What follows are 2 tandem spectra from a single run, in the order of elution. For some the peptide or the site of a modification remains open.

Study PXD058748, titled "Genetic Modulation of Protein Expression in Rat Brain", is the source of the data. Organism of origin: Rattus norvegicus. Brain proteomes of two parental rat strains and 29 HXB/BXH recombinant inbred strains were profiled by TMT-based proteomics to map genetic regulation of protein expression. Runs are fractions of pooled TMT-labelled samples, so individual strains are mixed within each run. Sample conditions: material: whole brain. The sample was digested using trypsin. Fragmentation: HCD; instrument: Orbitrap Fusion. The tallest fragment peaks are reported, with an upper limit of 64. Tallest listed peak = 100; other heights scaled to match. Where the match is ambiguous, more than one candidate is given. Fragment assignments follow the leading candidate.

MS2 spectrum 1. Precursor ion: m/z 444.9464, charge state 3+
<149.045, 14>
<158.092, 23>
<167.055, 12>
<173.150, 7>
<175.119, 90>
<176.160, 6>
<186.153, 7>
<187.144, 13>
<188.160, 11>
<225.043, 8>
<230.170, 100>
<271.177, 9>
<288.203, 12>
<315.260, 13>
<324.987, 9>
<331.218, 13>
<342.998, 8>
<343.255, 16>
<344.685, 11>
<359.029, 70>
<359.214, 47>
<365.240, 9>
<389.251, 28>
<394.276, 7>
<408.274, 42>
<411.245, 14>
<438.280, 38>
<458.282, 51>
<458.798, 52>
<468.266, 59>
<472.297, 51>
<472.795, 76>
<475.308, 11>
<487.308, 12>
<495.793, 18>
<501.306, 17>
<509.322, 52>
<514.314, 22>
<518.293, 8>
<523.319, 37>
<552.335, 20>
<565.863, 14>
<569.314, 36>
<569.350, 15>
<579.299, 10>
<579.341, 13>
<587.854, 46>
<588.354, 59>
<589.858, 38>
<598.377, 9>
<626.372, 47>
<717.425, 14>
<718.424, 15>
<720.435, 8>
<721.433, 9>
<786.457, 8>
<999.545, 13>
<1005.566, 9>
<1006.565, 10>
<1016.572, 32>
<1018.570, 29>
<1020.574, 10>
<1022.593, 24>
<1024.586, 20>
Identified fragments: y1+ 175.119, y2+ 288.203, y3+ 389.251, y4+ 518.293, y5++ 438.280, y6++ 495.793, b1+ 343.255, b2+ 458.282, b3++ 408.274, b4++ 472.795, b5++ 523.319, y1-NH3+ 158.092, y2-NH3+ 271.177, b5-H2O++ 514.314, a1+ 315.260, int K(+229.16)ET 588.354, tag ion 230.170
Leading candidate: (+229.16)-LDK(+229.16)ETLR (confidence 0.95)
Theoretical neutral mass: 1331.8178 Da
Precursor mass error: -0.4 ppm

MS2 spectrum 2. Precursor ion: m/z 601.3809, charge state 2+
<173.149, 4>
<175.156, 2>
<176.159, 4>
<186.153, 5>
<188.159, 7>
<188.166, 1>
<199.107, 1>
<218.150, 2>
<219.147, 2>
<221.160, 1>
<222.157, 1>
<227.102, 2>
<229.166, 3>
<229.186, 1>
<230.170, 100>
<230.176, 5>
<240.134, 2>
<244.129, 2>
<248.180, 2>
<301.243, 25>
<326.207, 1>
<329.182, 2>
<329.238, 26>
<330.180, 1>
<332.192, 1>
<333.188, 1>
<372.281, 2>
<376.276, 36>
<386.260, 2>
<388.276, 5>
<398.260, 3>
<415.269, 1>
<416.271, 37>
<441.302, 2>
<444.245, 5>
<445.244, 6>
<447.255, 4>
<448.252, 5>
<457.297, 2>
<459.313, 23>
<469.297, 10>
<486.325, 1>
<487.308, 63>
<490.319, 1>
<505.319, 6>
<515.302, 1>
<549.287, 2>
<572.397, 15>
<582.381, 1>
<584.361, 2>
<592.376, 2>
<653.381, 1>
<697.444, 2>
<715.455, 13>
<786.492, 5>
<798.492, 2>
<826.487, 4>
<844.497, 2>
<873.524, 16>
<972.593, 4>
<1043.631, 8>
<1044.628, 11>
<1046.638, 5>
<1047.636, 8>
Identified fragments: y1+ 376.276, y2+ 505.319, y4+ 715.455, y5+ 786.492, y6+ 873.524, b1+ 329.238, b2+ 416.271, b3+ 487.308, b5+ 697.444, b6+ 826.487, y3-H2O+ 584.361, b2-H2O+ 398.260, b3-H2O+ 469.297, b4-H2O+ 582.381, a1+ 301.243, a2+ 388.276, a3+ 459.313, a6+ 798.492, prec-H2O++ 592.376, int PE-CO 199.107, int PE 227.102, tag ion 230.170
Leading candidate: (+229.16)-VSALPEK(+229.16) (confidence 0.50) or (+229.16)-VSAIPEK(+229.16) (confidence 0.15)
Mass alone cannot separate the I and L versions.